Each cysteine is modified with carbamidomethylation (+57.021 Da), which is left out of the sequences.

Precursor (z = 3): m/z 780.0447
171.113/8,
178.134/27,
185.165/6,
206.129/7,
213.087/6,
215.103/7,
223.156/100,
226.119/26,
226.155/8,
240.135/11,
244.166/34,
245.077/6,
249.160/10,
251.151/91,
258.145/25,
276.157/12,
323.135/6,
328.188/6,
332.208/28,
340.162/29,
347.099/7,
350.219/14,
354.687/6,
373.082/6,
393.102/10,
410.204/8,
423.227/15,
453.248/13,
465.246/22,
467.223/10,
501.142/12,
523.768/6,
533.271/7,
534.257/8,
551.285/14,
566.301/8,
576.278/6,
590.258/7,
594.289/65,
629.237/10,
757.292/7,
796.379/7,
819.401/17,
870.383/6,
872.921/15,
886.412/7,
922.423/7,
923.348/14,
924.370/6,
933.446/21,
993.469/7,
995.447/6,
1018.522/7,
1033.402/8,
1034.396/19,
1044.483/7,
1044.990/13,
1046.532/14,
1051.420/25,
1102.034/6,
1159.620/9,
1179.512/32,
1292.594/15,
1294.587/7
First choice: HLVDEPQNLIKQN(-17.03)CDQFEK
How sure: more likely than not, 70%
Fragment annotation:
215.103 internal-VD
223.156 a2
226.119 internal-PQ
245.077 internal-DE
251.151 b2
258.145 y2-H2O
276.157 y2
328.188 internal-LVD
332.208 b3-H2O
340.162 internal-PQN
350.219 b3
373.082 internal-N(-17.03)CD
410.204 b7++
423.227 y3
453.248 internal-PQNL
465.246 b4
467.223 b8++
501.142 internal-QN(-17.03)CD
523.768 b9++
533.271 y4-H2O
534.257 y4-NH3
551.285 y4
576.278 b5-H2O
590.258 y9++
594.289 b5
819.401 b7
872.921 y14++
923.348 y7
933.446 b8
1033.402 y8-H2O
1034.396 y8-NH3
1044.483 y17++
1044.990 y17++ 13C
1046.532 b9
1051.420 y8
1159.620 b10
1179.512 y9
1292.594 y10

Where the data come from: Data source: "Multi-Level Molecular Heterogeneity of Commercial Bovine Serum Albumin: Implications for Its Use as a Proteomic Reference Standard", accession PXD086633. Derived from Bos taurus. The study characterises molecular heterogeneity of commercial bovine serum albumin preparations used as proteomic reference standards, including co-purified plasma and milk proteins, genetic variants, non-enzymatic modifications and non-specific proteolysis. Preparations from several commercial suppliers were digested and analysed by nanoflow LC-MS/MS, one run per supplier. Proteins were digested with trypsin. Fragment spectra were generated by HCD and measured on Q Exactive.